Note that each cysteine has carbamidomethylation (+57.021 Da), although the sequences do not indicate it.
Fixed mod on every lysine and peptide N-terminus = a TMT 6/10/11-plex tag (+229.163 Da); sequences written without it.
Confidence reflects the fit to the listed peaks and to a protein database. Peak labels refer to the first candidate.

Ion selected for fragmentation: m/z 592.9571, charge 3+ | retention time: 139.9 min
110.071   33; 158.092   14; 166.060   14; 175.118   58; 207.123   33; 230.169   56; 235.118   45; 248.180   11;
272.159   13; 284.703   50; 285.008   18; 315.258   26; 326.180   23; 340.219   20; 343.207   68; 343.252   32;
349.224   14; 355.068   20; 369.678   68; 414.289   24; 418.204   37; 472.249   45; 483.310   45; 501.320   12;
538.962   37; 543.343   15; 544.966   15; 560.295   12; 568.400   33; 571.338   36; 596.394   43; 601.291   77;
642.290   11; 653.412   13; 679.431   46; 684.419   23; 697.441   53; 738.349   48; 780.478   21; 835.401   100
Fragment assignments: 835.401 is y7; 601.291 is y5; 369.678 is y6^2+; 343.207 is y3; 175.118 is y1; 230.169 is whole tag; 697.441 is b5-H3PO4; 738.349 is y6; 235.118 is internal-PH; 472.249 is y4; 483.310 is b3-H3PO4; 596.394 is b4-H3PO4; 418.204 is y7^2+; 110.071 is H immonium; 207.123 is internal-PH-CO; 343.252 is b1; 315.258 is a1; 414.289 is b2; 326.180 is y3-NH3; 158.092 is y1-NH3; 560.295 is p-H3PO4^3+
Candidate: IAS[Phospho]ITM[Oxidation]PHEEPAR
Conf.: 80%
Lower-ranked matches: IASIT[Phospho]M[Oxidation]PHEEPAR (prob. 15%)
Precursor neutral mass: 1775.849 Da

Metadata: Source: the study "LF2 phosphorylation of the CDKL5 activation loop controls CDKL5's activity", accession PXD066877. Sampled organism(s): Chlamydomonas reinhardtii. The sample: method: TMT 6-plex, Q Exactive Plus. Proteins were proteolysed with trypsin. How were the ions fragmented? By HCD.